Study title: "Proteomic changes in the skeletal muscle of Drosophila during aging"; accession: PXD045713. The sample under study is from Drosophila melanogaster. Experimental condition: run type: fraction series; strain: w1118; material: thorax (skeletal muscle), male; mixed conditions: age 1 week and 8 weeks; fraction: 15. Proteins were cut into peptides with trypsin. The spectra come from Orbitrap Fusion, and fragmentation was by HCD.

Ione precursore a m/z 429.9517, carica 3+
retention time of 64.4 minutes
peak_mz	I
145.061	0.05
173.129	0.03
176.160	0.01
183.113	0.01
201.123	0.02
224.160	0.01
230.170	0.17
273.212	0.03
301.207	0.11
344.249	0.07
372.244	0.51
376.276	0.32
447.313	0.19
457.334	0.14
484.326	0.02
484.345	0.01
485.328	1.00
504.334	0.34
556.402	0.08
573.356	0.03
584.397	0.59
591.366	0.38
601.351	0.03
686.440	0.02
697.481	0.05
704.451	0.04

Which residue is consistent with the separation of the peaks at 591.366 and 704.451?
The interval measures 113.085 and matches leucine or isoleucine (L/I), residue mass 113.084.

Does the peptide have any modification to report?
Yes. On the peptide: a TMT 6/10/11-plex tag on the N-terminus and a TMT 6/10/11-plex tag on K9.

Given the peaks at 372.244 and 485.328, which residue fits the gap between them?
The spacing comes out at 113.084. That corresponds to leucine or isoleucine (L/I), residue mass 113.084.

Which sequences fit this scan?
[+229.1629]-AALVLSGAK[+229.1629], almost certain, 99%

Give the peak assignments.
145.061: internal-SG
173.129: internal-LS-CO
183.113: internal-LS-H2O
201.123: internal-LS
224.160: y(2)++
230.170: intact tag
273.212: a(1)
301.207: b(1)
344.249: a(2)
372.244: b(2)
376.276: y(1)
447.313: y(2)
457.334: a(3)
485.328: b(3)
504.334: y(3)
556.402: a(4)
573.356: y(4)-H2O
584.397: b(4)
591.366: y(4)
686.440: y(5)-H2O
697.481: b(5)
704.451: y(5)

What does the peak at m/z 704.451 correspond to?
The annotation at m/z 704.451 is y(5), which stands for the last 5 residues (LSGAK), charge 1+.

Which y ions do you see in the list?
y1, y2, y3, y4 and y5.

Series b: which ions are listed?
b1, b2, b3, b4 and b5.